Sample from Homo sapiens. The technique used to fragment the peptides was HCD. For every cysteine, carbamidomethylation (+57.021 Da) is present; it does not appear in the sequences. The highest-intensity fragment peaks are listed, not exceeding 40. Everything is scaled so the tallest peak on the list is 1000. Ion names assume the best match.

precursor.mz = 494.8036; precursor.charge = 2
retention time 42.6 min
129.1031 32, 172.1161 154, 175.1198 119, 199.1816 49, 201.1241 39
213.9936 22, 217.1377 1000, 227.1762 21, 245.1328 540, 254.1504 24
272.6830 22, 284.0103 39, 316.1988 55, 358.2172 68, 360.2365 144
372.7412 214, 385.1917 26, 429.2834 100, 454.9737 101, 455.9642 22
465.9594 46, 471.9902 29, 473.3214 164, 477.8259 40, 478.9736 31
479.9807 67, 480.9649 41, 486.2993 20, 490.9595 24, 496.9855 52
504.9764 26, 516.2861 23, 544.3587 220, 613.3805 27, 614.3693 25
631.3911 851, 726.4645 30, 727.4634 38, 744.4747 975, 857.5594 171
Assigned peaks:
* 175.1198 = y1
* 360.2365 = y3
* 473.3214 = y4
* 544.3587 = y5
* 272.6830 = y5(2+)
* 631.3911 = y6
* 316.1988 = y6(2+)
* 744.4747 = y7
* 372.7412 = y7(2+)
* 857.5594 = y8
* 429.2834 = y8(2+)
* 245.1328 = b2
* 358.2172 = b3
* 516.2861 = b5
* 613.3805 = y6-H2O
* 614.3693 = y6-NH3
* 726.4645 = y7-H2O
* 217.1377 = a2
* 199.1816 = internal LL-CO
* 201.1241 = internal LS
* 227.1762 = internal LL
Candidate peptides: {"MLLSAIGKR": "99%"}
Molecular formula: C43H81N13O11S; Calculated mass: 987.5899 Da; Residues the ladder does not order: G7-K8